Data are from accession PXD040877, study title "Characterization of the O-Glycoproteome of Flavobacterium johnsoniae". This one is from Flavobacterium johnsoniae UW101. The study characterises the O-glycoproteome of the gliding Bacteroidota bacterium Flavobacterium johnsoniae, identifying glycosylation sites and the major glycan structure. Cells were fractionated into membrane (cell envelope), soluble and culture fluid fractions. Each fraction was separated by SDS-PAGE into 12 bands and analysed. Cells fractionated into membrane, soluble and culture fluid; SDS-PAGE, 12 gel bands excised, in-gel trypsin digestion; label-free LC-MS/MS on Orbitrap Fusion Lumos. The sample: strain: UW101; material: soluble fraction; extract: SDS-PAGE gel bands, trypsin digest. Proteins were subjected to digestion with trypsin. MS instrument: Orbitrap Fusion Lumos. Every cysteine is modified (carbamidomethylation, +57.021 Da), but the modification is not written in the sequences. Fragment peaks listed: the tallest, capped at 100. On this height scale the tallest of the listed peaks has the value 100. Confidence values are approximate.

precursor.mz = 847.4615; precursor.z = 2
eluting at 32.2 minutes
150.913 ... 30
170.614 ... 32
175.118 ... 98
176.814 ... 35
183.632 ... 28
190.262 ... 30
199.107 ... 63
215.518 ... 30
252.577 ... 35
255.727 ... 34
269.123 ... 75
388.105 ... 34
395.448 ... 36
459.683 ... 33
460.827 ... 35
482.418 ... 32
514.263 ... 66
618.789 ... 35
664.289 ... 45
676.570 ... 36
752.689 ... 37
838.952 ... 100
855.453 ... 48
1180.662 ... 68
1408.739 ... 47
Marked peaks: {"y1 +R": 175.118, "y9": 1180.662, "b4": 514.263, "b7 +LVE": 855.453, "b2-NH3": 269.123, "precursor-NH3++": 838.952}
Likeliest peptide: ERLDLVELYPYKR - 0.90
Modified residues: none
Monoisotopic mass: 1692.9199 Da
Intensity explained: 40%
Bonds covered: 3 of 12
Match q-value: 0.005
Protein's organism: Flavobacterium johnsoniae
Neutral mass: 1692.908 Da
Residues the ladder does not order: E1-D4, L5-E7, L8-K12